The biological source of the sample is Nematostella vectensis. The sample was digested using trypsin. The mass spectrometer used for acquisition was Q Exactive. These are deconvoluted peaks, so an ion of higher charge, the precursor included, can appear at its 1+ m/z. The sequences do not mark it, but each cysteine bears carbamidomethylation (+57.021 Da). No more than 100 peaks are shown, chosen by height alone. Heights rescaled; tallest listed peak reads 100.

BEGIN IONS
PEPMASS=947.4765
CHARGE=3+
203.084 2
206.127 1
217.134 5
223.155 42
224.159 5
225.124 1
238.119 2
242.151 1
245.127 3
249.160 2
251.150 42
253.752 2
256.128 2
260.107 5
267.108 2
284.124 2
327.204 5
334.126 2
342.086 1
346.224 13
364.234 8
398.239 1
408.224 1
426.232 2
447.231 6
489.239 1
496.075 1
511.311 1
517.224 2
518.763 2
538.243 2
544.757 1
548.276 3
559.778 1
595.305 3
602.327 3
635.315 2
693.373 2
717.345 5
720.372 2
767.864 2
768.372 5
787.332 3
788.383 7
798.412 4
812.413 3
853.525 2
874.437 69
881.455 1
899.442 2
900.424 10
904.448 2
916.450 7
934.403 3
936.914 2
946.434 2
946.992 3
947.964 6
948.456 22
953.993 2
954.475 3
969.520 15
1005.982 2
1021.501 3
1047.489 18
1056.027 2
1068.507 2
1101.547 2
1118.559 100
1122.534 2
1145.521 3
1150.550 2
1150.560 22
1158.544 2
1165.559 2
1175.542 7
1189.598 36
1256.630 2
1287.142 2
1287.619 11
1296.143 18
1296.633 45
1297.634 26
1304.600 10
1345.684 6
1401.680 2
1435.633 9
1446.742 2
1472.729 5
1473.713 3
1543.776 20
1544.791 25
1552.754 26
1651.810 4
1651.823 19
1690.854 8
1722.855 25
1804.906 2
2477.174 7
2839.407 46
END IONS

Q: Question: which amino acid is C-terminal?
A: R (arginine).

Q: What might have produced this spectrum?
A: HIIFSAETHNFPTGVAPFPGATTGTGGR [0.99]

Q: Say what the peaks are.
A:
1118.559: y12
874.437: y10
1296.633: b26-NH3(2+)
223.155: a2
251.150: b2
1189.598: y13
1552.754: b14
1722.855: b16
1544.791: y17 isotope
1150.560: b10
1543.776: y17
1651.823: b15
1296.143: b26-H2O(2+)
346.224: b3-H2O
364.234: b3
1690.854: y18
2477.174: y25
447.231: y5
1345.684: y15
217.134: internal FP-CO
224.159: a2 isotope
768.372: b14-NH3(2+)
798.412: b7
1021.501: y11
595.305: y13(2+)
548.276: y6
245.127: internal FP
426.232: internal PTGVA
1446.742: y16
1101.547: y12-NH3
767.864: b14-H2O(2+)
1287.142: y26-NH3(2+)
238.119: internal PTG-H2O
256.128: internal PTG
1165.559: y24(2+)
720.372: y8
1804.906: y19
518.763: b9(2+)
881.455: b8-H2O
559.778: y12(2+)
511.311: b4

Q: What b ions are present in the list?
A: b2, b3, b4, b7, b9, b10, b14, b15 and b16.

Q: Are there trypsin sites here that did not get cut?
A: Missed sites: 0.

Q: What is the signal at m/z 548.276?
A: For m/z 548.276, the assignment is y6: the last 6 residues (TGTGGR), charge 1+.